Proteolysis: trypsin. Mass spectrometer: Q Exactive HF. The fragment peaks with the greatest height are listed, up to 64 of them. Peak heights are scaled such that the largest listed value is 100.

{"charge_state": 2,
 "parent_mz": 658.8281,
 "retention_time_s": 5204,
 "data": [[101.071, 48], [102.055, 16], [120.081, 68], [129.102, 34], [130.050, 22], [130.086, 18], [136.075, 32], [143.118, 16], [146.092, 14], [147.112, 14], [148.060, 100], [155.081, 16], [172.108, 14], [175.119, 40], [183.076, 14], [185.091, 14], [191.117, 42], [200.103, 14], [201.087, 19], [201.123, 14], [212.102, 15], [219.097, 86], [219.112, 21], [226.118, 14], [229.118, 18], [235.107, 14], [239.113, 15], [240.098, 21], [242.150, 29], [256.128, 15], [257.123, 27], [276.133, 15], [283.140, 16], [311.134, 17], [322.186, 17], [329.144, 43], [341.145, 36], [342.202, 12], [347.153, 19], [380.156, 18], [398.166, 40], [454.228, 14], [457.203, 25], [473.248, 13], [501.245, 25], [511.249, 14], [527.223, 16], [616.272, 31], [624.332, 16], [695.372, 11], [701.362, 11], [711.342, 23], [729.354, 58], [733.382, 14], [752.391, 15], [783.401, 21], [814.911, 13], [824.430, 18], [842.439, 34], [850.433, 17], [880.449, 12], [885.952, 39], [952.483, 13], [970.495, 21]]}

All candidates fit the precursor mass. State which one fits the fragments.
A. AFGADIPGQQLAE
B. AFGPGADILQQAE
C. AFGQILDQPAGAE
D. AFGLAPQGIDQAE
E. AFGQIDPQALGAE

Option B.

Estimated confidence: 99%
Annotated peaks:
101.071 → Imm-Q
102.055 → Imm-E
120.081 → Imm-F
130.050 → y1-H2O
148.060 → y1
155.081 → internal GP
172.108 → internal QA-CO
191.117 → a2
200.103 → internal QA
201.087 → y2-H2O
201.123 → internal DI-CO
212.102 → internal GPG
219.097 → y2
219.112 → b2
226.118 → internal PGA
229.118 → internal DI
242.150 → internal LQ
257.123 → internal QQ
276.133 → b3
283.140 → internal GPGA
329.144 → y3-H2O
341.145 → internal PGAD
342.202 → internal DIL
347.153 → y3
454.228 → internal PGADI
457.203 → y4-H2O
473.248 → a6
501.245 → b6
616.272 → b7
701.362 → a8
711.342 → b8-H2O
729.354 → b8
824.430 → b9-H2O
842.439 → b9
952.483 → b10-H2O
970.495 → b10